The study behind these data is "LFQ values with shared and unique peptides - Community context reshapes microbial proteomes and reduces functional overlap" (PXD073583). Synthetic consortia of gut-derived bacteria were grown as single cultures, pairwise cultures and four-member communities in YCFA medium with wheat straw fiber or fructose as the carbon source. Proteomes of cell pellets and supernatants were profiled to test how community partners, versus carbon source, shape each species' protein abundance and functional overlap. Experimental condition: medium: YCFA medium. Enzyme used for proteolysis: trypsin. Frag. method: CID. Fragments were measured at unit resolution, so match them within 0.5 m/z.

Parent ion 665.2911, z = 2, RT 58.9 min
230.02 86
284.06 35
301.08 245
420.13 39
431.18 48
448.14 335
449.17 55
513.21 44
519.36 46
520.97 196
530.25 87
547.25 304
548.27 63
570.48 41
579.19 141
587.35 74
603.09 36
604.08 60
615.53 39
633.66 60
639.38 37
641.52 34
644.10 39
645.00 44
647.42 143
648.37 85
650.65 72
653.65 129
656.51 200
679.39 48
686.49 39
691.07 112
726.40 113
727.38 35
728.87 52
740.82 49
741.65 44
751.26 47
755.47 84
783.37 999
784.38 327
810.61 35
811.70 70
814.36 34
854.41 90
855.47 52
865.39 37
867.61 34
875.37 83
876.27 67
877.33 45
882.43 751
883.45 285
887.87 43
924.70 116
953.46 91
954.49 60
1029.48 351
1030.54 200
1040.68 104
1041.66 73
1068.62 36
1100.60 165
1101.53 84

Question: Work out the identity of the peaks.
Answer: [(579.19, "y5"), (726.40, "y6"), (783.37, "y7"), (882.43, "y8"), (1029.48, "y9"), (1100.60, "y10"), (230.02, "b2"), (301.08, "b3"), (547.25, "b5"), (751.26, "b7"), (284.06, "b3-NH3"), (530.25, "b5-NH3"), (587.35, "b6-NH3"), (420.13, "a4"), (854.41, "a8"), (448.14, "b4 or y4"), (656.51, "precursor-H2O 2+"), (548.27, "b5 iso1"), (727.38, "y6 iso1"), (784.38, "y7 iso1"), (883.45, "y8 iso1"), (1030.54, "y9 iso1"), (1101.53, "y10 iso1")]

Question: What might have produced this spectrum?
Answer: {"NDAFVGFMGEDK": "almost certain, 99%"}

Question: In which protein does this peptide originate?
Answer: Ech hydrogenase subunit A (SAMN02745229_01569, A0A1M5YMR2, Butyrivibrio fibrisolvens), residues 589 to 600.

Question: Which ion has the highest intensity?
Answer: The peak at m/z 783.37 comes from y7, that is, the last 7 residues (GFMGEDK), charge 1+.

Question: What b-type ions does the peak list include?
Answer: b2, b3, b5 and b7.

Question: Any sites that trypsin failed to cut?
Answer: No site was missed.